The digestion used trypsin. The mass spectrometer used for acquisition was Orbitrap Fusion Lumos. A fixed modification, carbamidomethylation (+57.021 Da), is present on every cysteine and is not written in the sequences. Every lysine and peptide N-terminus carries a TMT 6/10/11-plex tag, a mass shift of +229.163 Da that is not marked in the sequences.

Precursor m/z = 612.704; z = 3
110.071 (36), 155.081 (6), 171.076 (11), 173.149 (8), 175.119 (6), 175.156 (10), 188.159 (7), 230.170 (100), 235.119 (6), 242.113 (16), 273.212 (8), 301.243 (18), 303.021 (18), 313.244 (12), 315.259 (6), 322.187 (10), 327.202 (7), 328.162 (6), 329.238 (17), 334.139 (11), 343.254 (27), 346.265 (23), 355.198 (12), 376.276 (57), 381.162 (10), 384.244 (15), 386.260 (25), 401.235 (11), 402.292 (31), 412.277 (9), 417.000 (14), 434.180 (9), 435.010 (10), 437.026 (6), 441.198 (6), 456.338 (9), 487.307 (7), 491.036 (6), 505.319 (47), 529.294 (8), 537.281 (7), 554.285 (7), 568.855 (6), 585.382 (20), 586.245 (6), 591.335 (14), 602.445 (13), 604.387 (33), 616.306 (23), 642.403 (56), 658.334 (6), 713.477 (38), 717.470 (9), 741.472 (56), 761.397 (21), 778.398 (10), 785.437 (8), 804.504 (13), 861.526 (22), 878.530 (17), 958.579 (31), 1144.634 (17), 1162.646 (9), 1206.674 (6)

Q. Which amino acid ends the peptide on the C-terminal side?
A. Lysine [K].

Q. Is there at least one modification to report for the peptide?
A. No, none to report.

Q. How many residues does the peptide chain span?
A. Length: 13 residues.

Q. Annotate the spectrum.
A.
y1+ +K	376.28
y2+ +E	505.32
y3+ +V	604.39
y4+ +L	717.47
y5+ +S	804.50
y6+ +G	861.53
y7+ +P	958.58
b1+ +L	343.25
b2+ +I	456.34
b3+ +E	585.38
b4+ +G	642.40
b5+ +V	741.47
b6+ +H	878.53
y2-H2O+	487.31
a1+	315.26
a5+	713.48
internal PG	155.08
internal HP	235.12
internal PGS	242.11
internal PGSL	355.20
immonium H	110.07
tag ion	230.17

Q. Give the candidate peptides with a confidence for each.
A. LIEGVHPGSLVEK [confident]